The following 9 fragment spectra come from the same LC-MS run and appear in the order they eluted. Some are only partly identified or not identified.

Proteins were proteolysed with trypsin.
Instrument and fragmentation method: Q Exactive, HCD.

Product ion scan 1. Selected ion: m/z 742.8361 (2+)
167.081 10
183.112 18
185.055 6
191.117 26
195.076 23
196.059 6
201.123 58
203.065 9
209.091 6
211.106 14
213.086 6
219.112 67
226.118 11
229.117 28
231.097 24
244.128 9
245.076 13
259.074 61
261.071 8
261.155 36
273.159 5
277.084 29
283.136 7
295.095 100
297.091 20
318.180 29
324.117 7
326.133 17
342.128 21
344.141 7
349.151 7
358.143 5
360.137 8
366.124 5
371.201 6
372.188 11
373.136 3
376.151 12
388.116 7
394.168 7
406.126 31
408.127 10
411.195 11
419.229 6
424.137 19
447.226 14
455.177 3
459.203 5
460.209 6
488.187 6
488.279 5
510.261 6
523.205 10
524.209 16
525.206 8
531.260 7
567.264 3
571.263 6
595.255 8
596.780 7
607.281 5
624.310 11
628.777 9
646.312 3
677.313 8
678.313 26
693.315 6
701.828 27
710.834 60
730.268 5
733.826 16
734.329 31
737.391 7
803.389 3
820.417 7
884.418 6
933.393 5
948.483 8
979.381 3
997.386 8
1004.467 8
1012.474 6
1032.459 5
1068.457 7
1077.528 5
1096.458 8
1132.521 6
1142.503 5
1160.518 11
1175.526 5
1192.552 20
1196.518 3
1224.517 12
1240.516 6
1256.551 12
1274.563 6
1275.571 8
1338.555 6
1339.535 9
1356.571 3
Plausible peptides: none found
Precursor neutral mass: 1483.658 Da

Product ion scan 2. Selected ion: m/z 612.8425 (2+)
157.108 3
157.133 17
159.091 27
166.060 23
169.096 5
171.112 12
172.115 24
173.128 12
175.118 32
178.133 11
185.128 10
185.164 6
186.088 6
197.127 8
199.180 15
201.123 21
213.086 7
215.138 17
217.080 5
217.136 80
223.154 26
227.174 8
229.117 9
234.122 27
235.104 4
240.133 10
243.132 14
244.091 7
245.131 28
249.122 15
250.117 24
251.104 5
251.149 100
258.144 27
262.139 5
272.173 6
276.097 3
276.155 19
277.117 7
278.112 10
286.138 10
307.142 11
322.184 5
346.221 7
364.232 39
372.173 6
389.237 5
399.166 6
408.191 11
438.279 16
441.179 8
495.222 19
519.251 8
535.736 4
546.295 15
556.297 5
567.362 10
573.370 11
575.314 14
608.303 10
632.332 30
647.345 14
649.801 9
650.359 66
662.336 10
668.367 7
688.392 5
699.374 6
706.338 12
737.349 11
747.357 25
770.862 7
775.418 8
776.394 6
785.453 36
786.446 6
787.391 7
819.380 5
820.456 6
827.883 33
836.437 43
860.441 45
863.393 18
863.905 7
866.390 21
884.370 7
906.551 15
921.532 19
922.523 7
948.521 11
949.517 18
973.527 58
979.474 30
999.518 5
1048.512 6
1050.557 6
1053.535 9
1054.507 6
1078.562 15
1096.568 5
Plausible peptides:
* LHLIDLAGSER via the M+1 peak | 0.99
Precursor neutral mass: 1223.670 Da (M+1 peak)
Labelled peaks:
ion	m/z
y1-H2O	157.108
y1	175.118
a2	223.154
b2	251.149
b3-H2O	346.221
b3	364.232
y5	519.251
y6	632.332
y7	747.357
y8	860.441
y9	973.527

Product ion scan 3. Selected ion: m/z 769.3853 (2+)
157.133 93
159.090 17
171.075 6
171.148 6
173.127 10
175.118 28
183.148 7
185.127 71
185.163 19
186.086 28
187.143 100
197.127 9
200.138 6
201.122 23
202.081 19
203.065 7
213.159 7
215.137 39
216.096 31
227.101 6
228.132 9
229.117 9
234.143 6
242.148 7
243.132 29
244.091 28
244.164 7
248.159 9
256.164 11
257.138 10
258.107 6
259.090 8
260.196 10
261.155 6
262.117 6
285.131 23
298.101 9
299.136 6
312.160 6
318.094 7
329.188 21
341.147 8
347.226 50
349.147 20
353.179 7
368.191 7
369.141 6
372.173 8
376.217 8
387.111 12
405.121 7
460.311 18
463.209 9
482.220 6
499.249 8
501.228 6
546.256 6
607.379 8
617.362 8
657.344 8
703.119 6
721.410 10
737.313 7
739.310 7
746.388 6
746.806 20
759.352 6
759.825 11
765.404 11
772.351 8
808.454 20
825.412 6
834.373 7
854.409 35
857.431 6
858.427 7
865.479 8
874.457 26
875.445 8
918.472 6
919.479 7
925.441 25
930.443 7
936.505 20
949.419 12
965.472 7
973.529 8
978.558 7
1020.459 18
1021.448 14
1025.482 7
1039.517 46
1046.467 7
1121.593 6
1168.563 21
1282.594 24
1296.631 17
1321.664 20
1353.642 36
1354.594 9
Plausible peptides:
* AIANECQSNFISIK | 0.99
Precursor neutral mass: 1536.756 Da
Labelled peaks:
ion	m/z
a2	157.133
b2	185.127
b3	256.164
y2	260.196
y3	347.226
internal SNF	349.147
b4-NH3	353.179
y4	460.311
b5-NH3	482.220
b5	499.249
y5	607.379
y7	808.454
y8-NH3	919.479
y8	936.505
y9	1039.517
y10	1168.563
y11	1282.594
y12	1353.642

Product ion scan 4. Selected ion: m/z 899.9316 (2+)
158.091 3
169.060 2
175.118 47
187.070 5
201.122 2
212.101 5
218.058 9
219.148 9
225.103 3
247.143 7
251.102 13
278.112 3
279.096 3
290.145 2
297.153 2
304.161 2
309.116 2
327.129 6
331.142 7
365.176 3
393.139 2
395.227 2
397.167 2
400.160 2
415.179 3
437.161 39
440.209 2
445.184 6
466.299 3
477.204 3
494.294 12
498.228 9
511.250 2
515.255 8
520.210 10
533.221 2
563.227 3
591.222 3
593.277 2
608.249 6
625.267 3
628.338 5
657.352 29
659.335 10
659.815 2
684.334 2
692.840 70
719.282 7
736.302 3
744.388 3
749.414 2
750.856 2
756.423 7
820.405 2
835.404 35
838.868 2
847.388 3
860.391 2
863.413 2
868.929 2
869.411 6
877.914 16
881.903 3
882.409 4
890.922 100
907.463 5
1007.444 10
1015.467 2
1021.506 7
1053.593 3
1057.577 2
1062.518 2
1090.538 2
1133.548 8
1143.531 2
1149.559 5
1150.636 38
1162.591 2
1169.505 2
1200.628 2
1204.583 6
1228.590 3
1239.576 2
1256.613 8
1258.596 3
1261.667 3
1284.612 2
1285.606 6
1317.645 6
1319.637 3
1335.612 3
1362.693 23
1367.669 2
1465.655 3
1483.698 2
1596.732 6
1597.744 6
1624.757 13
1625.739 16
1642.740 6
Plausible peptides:
* EGLDYAATTVQLPGGER plus a sodium ion in place of a proton (+21.982 Da), site not determined | 0.90
Precursor neutral mass: 1797.849 Da
Labelled peaks:
ion	m/z
y1-NH3	158.091
b2-H2O	169.060
y1	175.118
b2	187.070
internal PGG	212.101
y2	304.161
b4	437.161
y5-NH3	498.228
y5	515.255
y6	628.338
y16^2	835.404
precursor-H2O^2	890.922
a12	1256.613
b12	1284.612
y13	1362.693
b16	1624.757

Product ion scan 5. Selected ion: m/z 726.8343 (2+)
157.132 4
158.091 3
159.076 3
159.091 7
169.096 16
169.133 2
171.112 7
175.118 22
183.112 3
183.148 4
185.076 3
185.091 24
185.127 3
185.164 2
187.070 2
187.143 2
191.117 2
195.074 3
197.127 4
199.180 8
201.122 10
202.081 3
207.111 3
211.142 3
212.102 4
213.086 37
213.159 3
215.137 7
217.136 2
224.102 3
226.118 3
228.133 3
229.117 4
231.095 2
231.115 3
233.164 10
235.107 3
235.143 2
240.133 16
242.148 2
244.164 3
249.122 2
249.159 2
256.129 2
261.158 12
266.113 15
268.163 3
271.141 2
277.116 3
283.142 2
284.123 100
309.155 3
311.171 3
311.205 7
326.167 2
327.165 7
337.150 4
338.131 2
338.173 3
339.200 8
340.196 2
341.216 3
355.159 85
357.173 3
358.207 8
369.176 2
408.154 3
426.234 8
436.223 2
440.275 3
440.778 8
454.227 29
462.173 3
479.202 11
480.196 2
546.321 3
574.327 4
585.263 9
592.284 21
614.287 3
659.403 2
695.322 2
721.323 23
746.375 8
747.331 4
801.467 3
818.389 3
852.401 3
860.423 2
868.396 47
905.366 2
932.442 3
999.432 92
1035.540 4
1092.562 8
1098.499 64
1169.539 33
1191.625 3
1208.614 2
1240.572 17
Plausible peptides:
* DPAAVM(ox)FEINACR | 0.99
Precursor neutral mass: 1451.654 Da
Labelled peaks:
ion	m/z
y1-NH3	158.091
internal PA	169.096
internal AV	171.112
y1	175.118
a2	185.091
b2-H2O	195.074
b2	213.086
internal IN	228.133
internal PAA	240.133
internal AAV	242.148
internal FE-CO	249.122
a3	256.129
b3-H2O	266.113
internal FE	277.116
b3	284.123
a4	327.165
b4-H2O	337.150
internal PAAV	339.200
b4	355.159
internal EIN	357.173
a5	426.234
b5	454.227
y7	852.401
y8	999.432
y9	1098.499
y10	1169.539
y11	1240.572

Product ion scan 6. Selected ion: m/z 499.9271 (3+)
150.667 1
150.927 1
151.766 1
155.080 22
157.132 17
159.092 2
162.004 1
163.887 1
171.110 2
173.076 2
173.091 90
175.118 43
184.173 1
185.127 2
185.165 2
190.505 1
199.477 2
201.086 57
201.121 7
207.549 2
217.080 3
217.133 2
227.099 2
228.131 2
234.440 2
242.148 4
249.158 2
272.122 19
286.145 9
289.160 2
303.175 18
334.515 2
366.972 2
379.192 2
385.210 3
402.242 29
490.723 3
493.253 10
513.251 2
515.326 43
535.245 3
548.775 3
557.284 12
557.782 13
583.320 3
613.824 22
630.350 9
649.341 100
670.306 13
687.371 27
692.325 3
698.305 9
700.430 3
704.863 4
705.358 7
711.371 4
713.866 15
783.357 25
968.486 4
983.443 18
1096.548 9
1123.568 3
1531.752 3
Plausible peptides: none found
Precursor neutral mass: 1496.759 Da

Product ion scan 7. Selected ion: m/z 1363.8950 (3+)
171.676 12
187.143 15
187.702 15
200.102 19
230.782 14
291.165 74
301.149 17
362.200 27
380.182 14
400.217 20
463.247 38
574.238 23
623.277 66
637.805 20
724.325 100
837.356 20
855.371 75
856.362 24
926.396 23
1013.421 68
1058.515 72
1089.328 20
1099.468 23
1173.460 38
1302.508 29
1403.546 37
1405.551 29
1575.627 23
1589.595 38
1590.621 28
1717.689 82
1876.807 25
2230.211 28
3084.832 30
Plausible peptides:
* VFGC(cam)DGTC(cam)NSGKTFDAC(cam)QVC(cam)DGDGSTC(cam)LGC(cam)DGKPNSGK via the M+1 peak | 0.55
Precursor neutral mass: 4088.663 Da (M+1 peak)
Labelled peaks:
ion	m/z
y3	291.165
internal DGK	301.149
y17^2	855.371
y26^2	1403.546
b16	1717.689

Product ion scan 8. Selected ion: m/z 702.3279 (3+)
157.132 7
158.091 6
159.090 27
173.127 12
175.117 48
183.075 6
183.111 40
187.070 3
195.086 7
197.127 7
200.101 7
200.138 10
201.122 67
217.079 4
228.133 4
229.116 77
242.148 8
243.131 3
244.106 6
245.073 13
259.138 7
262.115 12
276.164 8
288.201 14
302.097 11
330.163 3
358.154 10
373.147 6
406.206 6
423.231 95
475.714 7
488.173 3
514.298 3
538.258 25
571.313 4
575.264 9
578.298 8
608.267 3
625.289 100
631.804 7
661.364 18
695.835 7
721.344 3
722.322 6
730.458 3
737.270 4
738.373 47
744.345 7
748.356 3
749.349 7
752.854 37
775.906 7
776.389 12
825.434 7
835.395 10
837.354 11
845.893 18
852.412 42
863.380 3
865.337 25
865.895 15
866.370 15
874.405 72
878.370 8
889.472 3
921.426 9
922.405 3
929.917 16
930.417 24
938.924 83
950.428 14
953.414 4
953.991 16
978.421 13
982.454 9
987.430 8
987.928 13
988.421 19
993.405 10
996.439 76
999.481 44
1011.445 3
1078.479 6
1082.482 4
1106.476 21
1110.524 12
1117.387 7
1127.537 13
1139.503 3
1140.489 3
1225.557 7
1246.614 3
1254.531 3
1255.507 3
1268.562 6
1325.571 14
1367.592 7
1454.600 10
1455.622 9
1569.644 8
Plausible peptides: unassigned
Precursor neutral mass: 2103.962 Da

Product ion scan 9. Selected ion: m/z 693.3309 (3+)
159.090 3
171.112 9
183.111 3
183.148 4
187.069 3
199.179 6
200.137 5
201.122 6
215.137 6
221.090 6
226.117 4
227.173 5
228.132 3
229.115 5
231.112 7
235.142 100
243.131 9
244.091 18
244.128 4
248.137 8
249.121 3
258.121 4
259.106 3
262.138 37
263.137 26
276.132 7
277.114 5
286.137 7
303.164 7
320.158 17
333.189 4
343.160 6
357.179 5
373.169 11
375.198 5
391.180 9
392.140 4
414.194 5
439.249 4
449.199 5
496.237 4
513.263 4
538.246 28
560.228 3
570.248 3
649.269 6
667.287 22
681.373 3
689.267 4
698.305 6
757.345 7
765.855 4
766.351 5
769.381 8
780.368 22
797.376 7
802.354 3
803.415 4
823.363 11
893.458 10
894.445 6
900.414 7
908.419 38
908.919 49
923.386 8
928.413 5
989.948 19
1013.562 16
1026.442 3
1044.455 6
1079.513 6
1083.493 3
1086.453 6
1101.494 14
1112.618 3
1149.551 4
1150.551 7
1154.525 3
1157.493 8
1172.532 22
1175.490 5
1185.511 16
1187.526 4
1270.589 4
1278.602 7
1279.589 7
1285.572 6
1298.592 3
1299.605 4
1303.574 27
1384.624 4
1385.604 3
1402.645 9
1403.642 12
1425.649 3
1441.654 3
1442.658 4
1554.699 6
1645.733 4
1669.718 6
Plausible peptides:
* VYGLDQVMAGELLEFEDK + a sodium ion in place of a proton (+21.982 Da) (site open) | 0.90
Precursor neutral mass: 2076.971 Da
Labelled peaks:
ion	m/z
internal GL	171.112
internal GE	187.069
internal LL-CO	199.179
internal QV-CO	200.137
internal EL-CO	215.137
internal YG	221.090
internal LL	227.173
internal QV	228.132
a2	235.142
internal EL	243.131
y2-H2O	244.128
internal EF-CO	249.121
internal EF-H2O	259.106
y2	262.138
b2	263.137
internal EF	277.114
b3	320.158
y3-H2O	373.169
y3	391.180
internal FED	392.140
y4	538.246
b5	570.248
y5	667.287
b6	698.305
a7	769.381
y6	780.368
b7	797.376
y14^2	823.363
y7	893.458
a8	900.414
y16^2	908.419
y16^2 iso1	908.919
b8	928.413
y17^2	989.948
y9	1079.513
y10	1150.551
b11	1185.511
b12	1298.592
b12 iso1	1299.605
y14	1645.733